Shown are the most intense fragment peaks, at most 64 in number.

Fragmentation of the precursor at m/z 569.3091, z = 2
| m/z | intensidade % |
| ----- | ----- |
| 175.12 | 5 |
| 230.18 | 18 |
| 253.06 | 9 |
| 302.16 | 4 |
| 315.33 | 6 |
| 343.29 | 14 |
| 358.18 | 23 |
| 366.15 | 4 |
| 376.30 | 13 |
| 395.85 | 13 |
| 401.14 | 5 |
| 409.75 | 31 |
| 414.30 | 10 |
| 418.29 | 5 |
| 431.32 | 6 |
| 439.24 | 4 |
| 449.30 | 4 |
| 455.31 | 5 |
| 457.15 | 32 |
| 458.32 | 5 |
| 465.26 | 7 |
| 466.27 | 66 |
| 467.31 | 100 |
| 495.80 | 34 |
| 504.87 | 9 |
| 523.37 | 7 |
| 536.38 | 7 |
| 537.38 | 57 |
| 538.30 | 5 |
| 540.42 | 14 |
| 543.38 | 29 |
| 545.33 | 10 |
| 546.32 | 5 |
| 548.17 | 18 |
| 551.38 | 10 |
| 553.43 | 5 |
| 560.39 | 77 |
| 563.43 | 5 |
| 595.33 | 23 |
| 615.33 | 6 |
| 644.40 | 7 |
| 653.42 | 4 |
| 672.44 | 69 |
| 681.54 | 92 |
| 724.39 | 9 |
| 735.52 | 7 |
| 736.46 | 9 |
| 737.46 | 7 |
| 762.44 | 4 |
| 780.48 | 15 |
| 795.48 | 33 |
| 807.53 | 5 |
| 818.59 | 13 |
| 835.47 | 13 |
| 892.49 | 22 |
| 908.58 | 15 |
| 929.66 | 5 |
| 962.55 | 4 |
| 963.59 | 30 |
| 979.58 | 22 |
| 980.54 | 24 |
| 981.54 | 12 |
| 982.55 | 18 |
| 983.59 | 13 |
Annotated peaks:
175.12 y1
315.33 a1
343.29 b1
414.30 b2
449.30 y4-NH3
466.27 y4
543.38 b3
560.39 p-H2O++
595.33 y5
644.40 a4
672.44 b4
724.39 y6
795.48 y7
807.53 a5
835.47 b5
892.49 b6
963.59 b7
Proposed peptide: (tmt)-LAEEYGAR
Match confidence: high, 99%
Chemical formula: C47[13C]4H81N12[15N]O16 | Calculated mass: 1136.6029 Da | Explained intensity: 36% | Cleavages seen: 7 of 7 | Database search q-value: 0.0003 | Source protein: DNA-binding protein SMUBP-2 (IGHMBP2, P38935) | Measured neutral mass: 1136.604 Da

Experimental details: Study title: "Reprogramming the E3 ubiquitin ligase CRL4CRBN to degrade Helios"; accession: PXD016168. Taxon: Homo sapiens. Recorded for this sample: run type: fraction series; strain: Jurkat; material: cells; health: T-cell acute lymphoblastic leukemia cell line; time: 4 hours; tmt channels: vehicle (DMSO) x3, ALV1 1 µM, ALV2 1 µM; fraction: 12. Digestion of the proteins employed trypsin. Instrument: Orbitrap Fusion Lumos, CID. MS2 resolution: low (0.5 m/z tolerance).